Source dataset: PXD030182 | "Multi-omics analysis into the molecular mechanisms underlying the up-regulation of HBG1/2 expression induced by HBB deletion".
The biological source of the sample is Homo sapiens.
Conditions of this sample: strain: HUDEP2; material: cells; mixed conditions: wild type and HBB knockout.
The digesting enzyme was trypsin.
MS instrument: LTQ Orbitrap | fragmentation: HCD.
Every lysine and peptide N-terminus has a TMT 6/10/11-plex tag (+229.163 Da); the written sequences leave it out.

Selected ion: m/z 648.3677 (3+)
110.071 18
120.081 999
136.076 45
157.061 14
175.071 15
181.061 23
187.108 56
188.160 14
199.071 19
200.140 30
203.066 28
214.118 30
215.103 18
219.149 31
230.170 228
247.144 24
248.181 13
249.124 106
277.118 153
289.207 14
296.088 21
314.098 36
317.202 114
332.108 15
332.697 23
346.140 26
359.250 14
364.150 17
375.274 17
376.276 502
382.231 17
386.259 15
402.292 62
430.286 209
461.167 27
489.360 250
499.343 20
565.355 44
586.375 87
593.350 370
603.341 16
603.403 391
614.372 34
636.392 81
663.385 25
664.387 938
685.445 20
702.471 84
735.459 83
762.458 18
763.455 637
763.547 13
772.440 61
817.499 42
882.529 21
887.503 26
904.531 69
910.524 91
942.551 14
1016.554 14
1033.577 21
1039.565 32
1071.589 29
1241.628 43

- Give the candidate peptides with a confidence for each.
  SIYAVFESDVNLK
Estimated confidence: 0.99

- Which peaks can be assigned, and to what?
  {"imm F": 120.08, "b4": 664.39, "b5": 763.46, "y1": 376.28, "y3": 603.40, "b3": 593.35, "y2": 489.36, "tag ion": 230.17, "b2": 430.29, "int. FE": 277.12, "b1": 317.20, "int. FE-CO": 249.12, "b6": 910.52, "y3-NH3": 586.38, "y4": 702.47, "a5": 735.46, "a4": 636.39, "y6": 904.53, "a2": 402.29, "int. DV-CO": 187.11, "imm Y": 136.08, "a3": 565.36, "b9": 1241.63, "y5": 817.50, "int. ESD-H2O": 314.10, "b7": 1039.57, "int. VF-CO": 219.15, "int. VN": 214.12, "int. SD": 203.07, "int. FES-H2O": 346.14, "y6-NH3": 887.50, "int. VF": 247.14, "a6": 882.53, "y7": 1033.58, "y4-NH3": 685.45, "int. DV": 215.10, "int. FES": 364.15, "int. ESD": 332.11, "int. SD-CO": 175.07, "y1-NH3": 359.25, "a1": 289.21, "y7-NH3": 1016.55}

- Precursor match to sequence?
  m/z (calc) = 648.3679; error = -0.2 ppm.

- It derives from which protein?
  Platelet glycoprotein 4 (CD36, P16671), residues 274 to 286.

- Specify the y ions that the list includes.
  y1, y2, y3, y4, y5, y6 and y7.

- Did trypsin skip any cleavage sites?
  None present.